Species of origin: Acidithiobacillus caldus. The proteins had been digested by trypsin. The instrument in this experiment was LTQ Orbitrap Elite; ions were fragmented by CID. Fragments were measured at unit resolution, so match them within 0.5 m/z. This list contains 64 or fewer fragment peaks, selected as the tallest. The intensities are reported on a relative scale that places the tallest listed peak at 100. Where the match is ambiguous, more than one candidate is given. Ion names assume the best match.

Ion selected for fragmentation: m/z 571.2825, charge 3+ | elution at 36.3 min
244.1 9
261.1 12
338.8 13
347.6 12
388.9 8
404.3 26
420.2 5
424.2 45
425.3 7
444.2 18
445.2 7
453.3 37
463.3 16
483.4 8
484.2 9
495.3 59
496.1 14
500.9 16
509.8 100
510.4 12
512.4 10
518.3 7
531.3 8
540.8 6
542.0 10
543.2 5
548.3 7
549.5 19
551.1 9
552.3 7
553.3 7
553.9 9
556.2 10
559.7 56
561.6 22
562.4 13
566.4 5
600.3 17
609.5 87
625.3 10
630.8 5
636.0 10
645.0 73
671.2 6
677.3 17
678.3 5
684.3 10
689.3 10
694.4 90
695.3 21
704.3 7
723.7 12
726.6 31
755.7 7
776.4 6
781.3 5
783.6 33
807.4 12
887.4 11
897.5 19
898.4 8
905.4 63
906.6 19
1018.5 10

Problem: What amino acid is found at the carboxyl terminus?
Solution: Lysine, K.

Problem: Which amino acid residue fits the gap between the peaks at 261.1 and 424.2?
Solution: A residue mass of 163.1, that of tyrosine (Y), matches the observed gap of 163.1.

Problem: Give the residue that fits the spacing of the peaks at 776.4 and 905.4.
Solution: The gap equals 129.0 and corresponds to glutamate (E), which has a residue mass of 129.0.

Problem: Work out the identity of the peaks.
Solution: 261.1 -> y2 | 388.9 -> b7^2 | 404.3 -> y7^2 | 424.2 -> y3 | 425.3 -> y3+i | 444.2 -> b8-H2O^2 | 453.3 -> b8^2 | 463.3 -> b4 | 495.3 -> y4 | 500.9 -> b9-H2O^2 | 509.8 -> b9^2 | 512.4 -> y9^2 | 548.3 -> y5-H2O | 566.4 -> y5 | 600.3 -> b11-H2O^2 | 609.5 -> b11^2 | 625.3 -> y11^2 | 636.0 -> b12-H2O^2 | 645.0 -> b12^2 | 677.3 -> y6-NH3 | 678.3 -> y6-NH3+i | 689.3 -> b6 | 694.4 -> y6 | 695.3 -> y6+i | 723.7 -> y13^2 | 726.6 -> b13^2 | 776.4 -> b7 | 783.6 -> b14^2 | 807.4 -> y7 | 887.4 -> b8-H2O | 905.4 -> b8 | 906.6 -> b8+i | 1018.5 -> b9

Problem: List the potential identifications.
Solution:
* EHPVPESEIQAAYNK (99%)

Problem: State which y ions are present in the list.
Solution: y2, y3, y4, y5, y6, y7, y9, y11 and y13.

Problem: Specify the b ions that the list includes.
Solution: b4, b6, b7, b8, b9, b11, b12, b13 and b14.